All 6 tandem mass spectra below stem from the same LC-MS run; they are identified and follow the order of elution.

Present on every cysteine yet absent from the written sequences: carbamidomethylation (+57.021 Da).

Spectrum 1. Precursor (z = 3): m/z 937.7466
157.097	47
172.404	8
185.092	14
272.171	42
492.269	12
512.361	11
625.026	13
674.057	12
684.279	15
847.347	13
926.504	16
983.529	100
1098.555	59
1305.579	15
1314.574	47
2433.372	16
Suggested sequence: SPPDSEAYYGETDSDVDGPATQEKPR
Match confidence: strong
From protein: Synaptopodin 2-like protein (Synpo2l, Q8BWB1)
Assigned peaks:
| m/z | ion |
|---|---|
| 272.171 | y2 |
| 926.504 | y8 |
| 983.529 | y9 |
| 492.269 | y9²⁺ |
| 1098.555 | y10 |
| 185.092 | b2 |
| 684.279 | b7 |
| 847.347 | b8 |
| 157.097 | a2 |

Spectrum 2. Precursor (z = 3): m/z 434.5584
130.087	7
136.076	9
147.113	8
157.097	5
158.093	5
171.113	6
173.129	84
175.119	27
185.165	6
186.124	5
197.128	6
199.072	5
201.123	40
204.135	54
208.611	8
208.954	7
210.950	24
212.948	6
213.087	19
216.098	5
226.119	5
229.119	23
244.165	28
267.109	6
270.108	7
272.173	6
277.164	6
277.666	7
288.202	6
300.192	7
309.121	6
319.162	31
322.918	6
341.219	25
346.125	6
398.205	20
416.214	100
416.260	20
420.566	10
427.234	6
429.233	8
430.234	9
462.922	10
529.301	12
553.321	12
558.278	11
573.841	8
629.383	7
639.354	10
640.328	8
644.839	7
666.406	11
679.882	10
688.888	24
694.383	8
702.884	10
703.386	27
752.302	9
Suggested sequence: SLVEESQLPDGK
Match confidence: very strong
From protein: Titin (Ttn, A2ASS6)
Assigned peaks:
| m/z | ion |
|---|---|
| 147.113 | y1 |
| 204.135 | y2 |
| 319.162 | y3 |
| 416.214 | y4 |
| 208.611 | y4²⁺ |
| 529.301 | y5 |
| 201.123 | b2 |
| 300.192 | b3 |
| 429.233 | b4 |
| 558.278 | b5 |
| 130.087 | y1-NH3 |
| 186.124 | y2-H2O |
| 398.205 | y4-H2O |
| 640.328 | y6-NH3 |
| 173.129 | a2 |
| 213.087 | internal PD |
| 216.098 | internal SQ |
| 229.119 | internal VE |
| 270.108 | internal PDG |
| 346.125 | internal EES |

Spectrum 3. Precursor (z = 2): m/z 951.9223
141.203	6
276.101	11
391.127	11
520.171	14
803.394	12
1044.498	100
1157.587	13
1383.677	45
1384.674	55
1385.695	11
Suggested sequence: M(+15.99)QDEPELPGSPEATETR
Match confidence: strong
From protein: Junctional sarcoplasmic reticulum protein 1 (Jsrp1, Q3MI48)
Assigned peaks:
| m/z | ion |
|---|---|
| 803.394 | y7 |
| 1044.498 | y10 |
| 1157.587 | y11 |
| 1383.677 | y13 |
| 276.101 | b2 |
| 391.127 | b3 |
| 520.171 | b4 |
| 1384.674 | y13+i |

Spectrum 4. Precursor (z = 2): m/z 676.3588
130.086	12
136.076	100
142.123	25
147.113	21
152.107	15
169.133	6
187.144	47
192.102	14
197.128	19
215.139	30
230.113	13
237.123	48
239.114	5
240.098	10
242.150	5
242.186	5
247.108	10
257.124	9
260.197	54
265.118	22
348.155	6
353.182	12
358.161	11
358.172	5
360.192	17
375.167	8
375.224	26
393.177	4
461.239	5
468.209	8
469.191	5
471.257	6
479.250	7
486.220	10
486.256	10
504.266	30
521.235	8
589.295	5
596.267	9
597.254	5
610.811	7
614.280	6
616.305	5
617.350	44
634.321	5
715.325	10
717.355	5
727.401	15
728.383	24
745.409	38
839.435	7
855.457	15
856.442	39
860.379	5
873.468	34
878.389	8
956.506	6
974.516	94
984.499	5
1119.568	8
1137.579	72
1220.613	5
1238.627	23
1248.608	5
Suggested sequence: LTYTQQLEDLK
Match confidence: very strong
From protein: Myosin-7 (Myh7, Q91Z83)
Assigned peaks:
| m/z | ion |
|---|---|
| 147.113 | y1 |
| 260.197 | y2 |
| 375.224 | y3 |
| 504.266 | y4 |
| 617.350 | y5 |
| 745.409 | y6 |
| 873.468 | y7 |
| 974.516 | y8 |
| 1137.579 | y9 |
| 1238.627 | y10 |
| 215.139 | b2 |
| 479.250 | b4 |
| 130.086 | y1-NH3 |
| 242.186 | y2-H2O |
| 486.256 | y4-H2O |
| 727.401 | y6-H2O |
| 728.383 | y6-NH3 |
| 855.457 | y7-H2O |
| 856.442 | y7-NH3 |
| 956.506 | y8-H2O |
| 1119.568 | y9-H2O |
| 1220.613 | y10-H2O |
| 610.811 | y10-H2O²⁺ |
| 197.128 | b2-H2O |
| 360.192 | b3-H2O |
| 461.239 | b4-H2O |
| 589.295 | b5-H2O |
| 717.355 | b6-H2O |
| 187.144 | a2 |
| 230.113 | internal TQ |
| 237.123 | internal TY-CO |
| 242.150 | internal QL |
| 247.108 | internal TY-H2O |
| 257.124 | internal QQ |
| 265.118 | internal TY |
| 358.161 | internal LED |
| 358.172 | internal TQQ |
| 375.167 | internal YTQ-H2O |
| 393.177 | internal YTQ |
| 471.257 | internal TQQL |
| 486.220 | internal QLED |
| 521.235 | internal YTQQ |
| 136.076 | immonium Y |

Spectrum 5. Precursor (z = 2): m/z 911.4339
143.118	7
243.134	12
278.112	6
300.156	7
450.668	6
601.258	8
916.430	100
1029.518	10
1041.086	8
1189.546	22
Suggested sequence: LELNYCIPMGVQGGDR
Match confidence: strong
From protein: Sorting and assembly machinery component 50 homolog (Samm50, Q8BGH2)
Assigned peaks:
| m/z | ion |
|---|---|
| 916.430 | y9 |
| 1029.518 | y10 |
| 1189.546 | y11 |
| 243.134 | b2 |
| 278.112 | internal NY |

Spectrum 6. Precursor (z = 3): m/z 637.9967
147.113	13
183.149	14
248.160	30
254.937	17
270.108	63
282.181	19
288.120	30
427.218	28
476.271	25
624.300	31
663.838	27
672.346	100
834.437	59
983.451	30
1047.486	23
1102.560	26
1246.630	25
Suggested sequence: ASEAPLPPDSLNIMDITK
Match confidence: strong
From protein: Titin (Ttn, A2ASS6)
Assigned peaks:
| m/z | ion |
|---|---|
| 147.113 | y1 |
| 248.160 | y2 |
| 476.271 | y4 |
| 834.437 | y7 |
| 1246.630 | y11 |
| 672.346 | y12²⁺ |
| 288.120 | b3 |
| 663.838 | y12-NH3²⁺ |
| 270.108 | b3-H2O |
| 282.181 | internal APL |
| 624.300 | internal PPDSLN |

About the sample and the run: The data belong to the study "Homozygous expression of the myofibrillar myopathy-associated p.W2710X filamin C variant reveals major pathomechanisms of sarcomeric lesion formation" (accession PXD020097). Organism: Mus musculus. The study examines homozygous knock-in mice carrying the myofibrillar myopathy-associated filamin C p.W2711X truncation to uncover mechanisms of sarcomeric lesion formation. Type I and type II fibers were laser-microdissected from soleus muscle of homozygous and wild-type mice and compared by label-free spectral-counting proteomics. Recorded for this sample: material: soleus muscle fiber sarcoplasm, laser-microdissected; extract: tryptic digest. The digestion used trypsin. The measurements were made on Q Exactive.